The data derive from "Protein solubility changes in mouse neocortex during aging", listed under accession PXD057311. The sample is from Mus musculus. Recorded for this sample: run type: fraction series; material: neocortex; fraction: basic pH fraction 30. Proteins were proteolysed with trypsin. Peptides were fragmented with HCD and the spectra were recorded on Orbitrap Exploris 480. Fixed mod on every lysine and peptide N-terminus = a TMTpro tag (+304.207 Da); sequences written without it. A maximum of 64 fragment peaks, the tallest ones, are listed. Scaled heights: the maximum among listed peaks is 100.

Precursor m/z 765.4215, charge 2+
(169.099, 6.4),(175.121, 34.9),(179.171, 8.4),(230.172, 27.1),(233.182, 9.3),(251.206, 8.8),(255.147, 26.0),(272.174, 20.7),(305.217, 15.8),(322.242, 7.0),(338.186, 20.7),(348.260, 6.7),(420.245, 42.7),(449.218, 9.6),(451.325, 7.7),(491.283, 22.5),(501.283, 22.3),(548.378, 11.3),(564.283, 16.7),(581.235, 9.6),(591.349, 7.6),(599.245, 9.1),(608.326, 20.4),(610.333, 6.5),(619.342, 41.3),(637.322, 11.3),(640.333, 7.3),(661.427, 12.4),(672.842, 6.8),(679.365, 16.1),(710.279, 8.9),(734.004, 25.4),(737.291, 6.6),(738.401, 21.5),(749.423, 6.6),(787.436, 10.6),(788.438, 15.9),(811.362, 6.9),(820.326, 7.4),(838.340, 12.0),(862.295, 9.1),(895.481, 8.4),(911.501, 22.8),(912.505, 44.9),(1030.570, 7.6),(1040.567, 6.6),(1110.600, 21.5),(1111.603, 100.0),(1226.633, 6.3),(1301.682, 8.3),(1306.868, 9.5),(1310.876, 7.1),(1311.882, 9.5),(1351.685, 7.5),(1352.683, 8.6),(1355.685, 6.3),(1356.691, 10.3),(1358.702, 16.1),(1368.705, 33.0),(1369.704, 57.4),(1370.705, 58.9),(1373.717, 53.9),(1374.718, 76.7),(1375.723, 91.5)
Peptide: DAQPALETQPR
Certainty: confident
Elemental formula: C59[13C]7H109N17[15N]2O22
Mass error: +7.5 ppm
Bonds covered: 7 of 10
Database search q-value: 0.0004
Source protein: Soluble lamin-associated protein of 75 kDa (Fam169a, Q5XG69)
Precursor neutral mass: 1528.828 Da
Marked peaks:
175.121 → y1
272.174 → y2
501.283 → y4
911.501 → y8
1110.600 → y10
420.245 → b1
491.283 → b2
619.342 → b3
787.436 → b5
255.147 → y2-NH3
591.349 → a3
640.333 → int(PALETQ)
305.217 → tag ion